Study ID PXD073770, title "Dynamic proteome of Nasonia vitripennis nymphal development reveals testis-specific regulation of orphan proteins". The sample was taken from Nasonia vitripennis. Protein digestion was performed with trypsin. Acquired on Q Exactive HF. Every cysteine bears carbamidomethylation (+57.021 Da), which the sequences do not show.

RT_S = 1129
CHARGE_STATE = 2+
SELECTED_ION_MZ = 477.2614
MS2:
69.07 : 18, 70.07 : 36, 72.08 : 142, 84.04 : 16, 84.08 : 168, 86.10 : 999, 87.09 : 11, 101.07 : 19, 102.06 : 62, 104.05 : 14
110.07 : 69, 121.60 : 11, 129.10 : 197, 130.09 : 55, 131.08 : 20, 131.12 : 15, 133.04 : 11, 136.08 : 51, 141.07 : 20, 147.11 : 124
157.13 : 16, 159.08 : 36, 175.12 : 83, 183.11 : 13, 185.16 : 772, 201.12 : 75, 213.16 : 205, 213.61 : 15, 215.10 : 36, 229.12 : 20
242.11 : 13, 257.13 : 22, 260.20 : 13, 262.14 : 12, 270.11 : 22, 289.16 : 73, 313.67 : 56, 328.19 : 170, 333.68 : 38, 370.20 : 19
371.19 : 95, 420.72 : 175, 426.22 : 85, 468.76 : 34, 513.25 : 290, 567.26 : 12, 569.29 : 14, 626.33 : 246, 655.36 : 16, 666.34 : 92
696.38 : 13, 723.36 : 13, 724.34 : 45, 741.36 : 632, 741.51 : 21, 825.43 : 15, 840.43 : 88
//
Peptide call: IVDLSHNR (confidence 0.99)
Modified residues: none; Mass error: -0.8 ppm; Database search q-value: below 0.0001; Precursor neutral mass: 952.508 Da; Stretches of unproven order: none
Matched peaks: 72.08 [immonium V] | 86.10 [immonium L/I] | 110.07 [immonium H] | 175.12 [y1] | 183.11 [int(LS-H2O)] | 185.16 [a2] | 201.12 [int(LS)] | 213.16 [b2] | 215.10 [int(VD)] | 229.12 [int(DL)] | 257.13 [y4++] | 289.16 [y2] | 313.67 [y5++] | 328.19 [b3] | 371.19 [y6++] | 420.72 [y7++] | 426.22 [y3] | 513.25 [y4] | 626.33 [y5] | 724.34 [y6-NH3] | 741.36 [y6] | 840.43 [y7]